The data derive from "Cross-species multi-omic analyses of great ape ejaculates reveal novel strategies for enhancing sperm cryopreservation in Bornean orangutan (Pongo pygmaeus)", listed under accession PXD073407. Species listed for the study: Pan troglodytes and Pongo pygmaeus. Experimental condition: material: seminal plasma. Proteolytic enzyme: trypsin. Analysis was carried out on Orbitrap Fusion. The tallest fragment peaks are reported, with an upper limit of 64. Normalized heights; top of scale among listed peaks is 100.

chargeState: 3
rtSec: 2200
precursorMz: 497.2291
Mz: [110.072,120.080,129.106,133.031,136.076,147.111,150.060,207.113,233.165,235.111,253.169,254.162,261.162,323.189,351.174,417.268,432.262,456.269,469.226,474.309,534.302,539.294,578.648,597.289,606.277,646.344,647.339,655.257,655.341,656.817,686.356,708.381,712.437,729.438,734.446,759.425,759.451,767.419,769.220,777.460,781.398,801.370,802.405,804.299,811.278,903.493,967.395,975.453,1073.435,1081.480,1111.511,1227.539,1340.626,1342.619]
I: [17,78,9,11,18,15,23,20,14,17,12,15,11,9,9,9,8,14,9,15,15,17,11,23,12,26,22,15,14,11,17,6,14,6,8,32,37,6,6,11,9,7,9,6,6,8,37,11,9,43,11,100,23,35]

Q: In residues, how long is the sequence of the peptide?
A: The peptide is 13 residues long.

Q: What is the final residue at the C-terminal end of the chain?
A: It is methionine (M).

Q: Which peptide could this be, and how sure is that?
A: {"FLRPGDDSSHDLM": 0.98}

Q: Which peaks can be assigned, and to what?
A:
ion	m/z
Imm-H	110.072
Imm-F	120.080
y1	150.060
a2	233.165
b2	261.162
b3	417.268
b6	686.356
b9	975.453
y10	1073.435
b11	1227.539
b12	1340.626
y12	1342.619

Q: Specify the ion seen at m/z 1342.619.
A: For m/z 1342.619, the assignment is y12: the last 12 residues (LRPGDDSSHDLM), charge 1+.

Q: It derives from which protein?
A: KLK3 isoform 15 (CK820_G0055766, A0A2J8IL37, Pan troglodytes), residues 104 to 116; number of other genes with the same peptide: 5.